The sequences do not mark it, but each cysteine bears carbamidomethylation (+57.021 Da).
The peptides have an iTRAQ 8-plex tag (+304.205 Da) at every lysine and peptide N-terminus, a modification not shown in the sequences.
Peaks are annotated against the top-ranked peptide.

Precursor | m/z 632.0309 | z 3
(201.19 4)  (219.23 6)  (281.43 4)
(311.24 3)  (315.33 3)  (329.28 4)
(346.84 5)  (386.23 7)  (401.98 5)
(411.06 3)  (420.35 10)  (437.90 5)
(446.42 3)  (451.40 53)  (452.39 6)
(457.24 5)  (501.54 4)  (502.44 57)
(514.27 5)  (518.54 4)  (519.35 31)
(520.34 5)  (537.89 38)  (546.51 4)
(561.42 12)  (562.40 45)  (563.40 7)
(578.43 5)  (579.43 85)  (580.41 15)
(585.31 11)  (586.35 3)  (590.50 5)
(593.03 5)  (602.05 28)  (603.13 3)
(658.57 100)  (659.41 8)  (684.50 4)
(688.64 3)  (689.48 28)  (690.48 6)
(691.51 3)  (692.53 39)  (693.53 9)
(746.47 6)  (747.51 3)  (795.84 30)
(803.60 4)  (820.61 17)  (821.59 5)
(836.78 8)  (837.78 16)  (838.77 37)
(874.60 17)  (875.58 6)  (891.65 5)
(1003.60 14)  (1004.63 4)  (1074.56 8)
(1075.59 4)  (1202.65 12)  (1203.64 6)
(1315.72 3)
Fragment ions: y1 +K at 451.40, y2 +Q at 579.43, y3 +I at 692.53, y3^2 at 346.84, y4 +Q at 820.61, y5 +A at 891.65, y5^2 at 446.42, y10^2 at 688.64, b1 +D at 420.35, b2 +V at 519.35, b4 +VA at 689.48, b5 +G at 746.47, b6 +Q at 874.60, b6^2 at 437.90, b7 +E at 1003.60, b7^2 at 502.44, b8 +A at 1074.56, b8^2 at 537.89, b9 +Q at 1202.65, b9^2 at 602.05, b10 +I at 1315.72, b10^2 at 658.57, y2-H2O at 561.42, y2-NH3 at 562.40, y4-NH3 at 803.60, b9-H2O^2 at 593.03, a3 at 590.50, y1 13C at 452.39, b2 13C at 520.34, y2-NH3 13C at 563.40, y2 13C at 580.41, b4 13C at 690.48, y3 13C at 693.53, b5 13C at 747.51, y4 13C at 821.59, b6 13C at 875.58, b7 13C at 1004.63, b8 13C at 1075.59, b9 13C at 1203.64
Top candidate: DVVAGQEAQIQK (0.99)
Calculated monoisotopic mass: 1893.0781 Da; Bonds covered: 10 of 11; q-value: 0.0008; Source protein: Golgin subfamily A member 1 (Golga1, A6JEW1); Residues: 375-386; Measured neutral mass: 1893.071 Da; Order taken from the database: V3-A4

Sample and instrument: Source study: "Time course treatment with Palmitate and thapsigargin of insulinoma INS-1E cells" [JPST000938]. Sampled organism(s): Rattus rattus. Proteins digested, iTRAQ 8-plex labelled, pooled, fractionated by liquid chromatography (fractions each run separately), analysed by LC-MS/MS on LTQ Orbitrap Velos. Sample details: material: INS-1E insulinoma cells; strain: INS-1E. Proteins were digested with trypsin. Acquired on LTQ Orbitrap Velos with CID. The fragment scans are low resolution (about ±0.5 m/z).